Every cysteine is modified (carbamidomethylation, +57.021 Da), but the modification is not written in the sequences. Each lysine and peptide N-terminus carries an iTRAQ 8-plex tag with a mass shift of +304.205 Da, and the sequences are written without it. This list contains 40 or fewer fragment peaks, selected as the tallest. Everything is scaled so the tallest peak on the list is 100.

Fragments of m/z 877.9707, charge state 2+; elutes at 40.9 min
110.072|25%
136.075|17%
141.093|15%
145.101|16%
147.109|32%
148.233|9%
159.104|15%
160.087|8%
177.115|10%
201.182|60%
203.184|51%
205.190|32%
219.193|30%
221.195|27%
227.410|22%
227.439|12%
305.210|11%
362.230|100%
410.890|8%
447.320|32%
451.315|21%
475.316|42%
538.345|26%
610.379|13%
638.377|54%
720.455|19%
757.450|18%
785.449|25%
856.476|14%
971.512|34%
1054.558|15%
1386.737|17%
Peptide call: GIYFADM(+15.99)VSK
ID confidence: 90%
Modifications: oxidation on M7; Calculated mass: 1753.9534 Da; Matched intensity: 51%; Backbone bonds with an ion: 8 of 9; Measured neutral mass: 1753.927 Da
Peak annotations:
451.315 → y1
538.345 → y2
362.230 → b1
475.316 → b2
638.377 → b3
785.449 → b4
856.476 → b5
971.512 → b6
720.455 → y4-CH4SO
447.320 → a2
610.379 → a3
757.450 → a4
136.075 → Imm-Y
305.210 → cleaved tag

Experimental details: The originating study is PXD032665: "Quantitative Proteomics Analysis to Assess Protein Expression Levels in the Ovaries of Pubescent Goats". Sample species: Capra hircus. The proteins were cleaved with trypsin. The mass spectrometer used for acquisition was Q Exactive HF.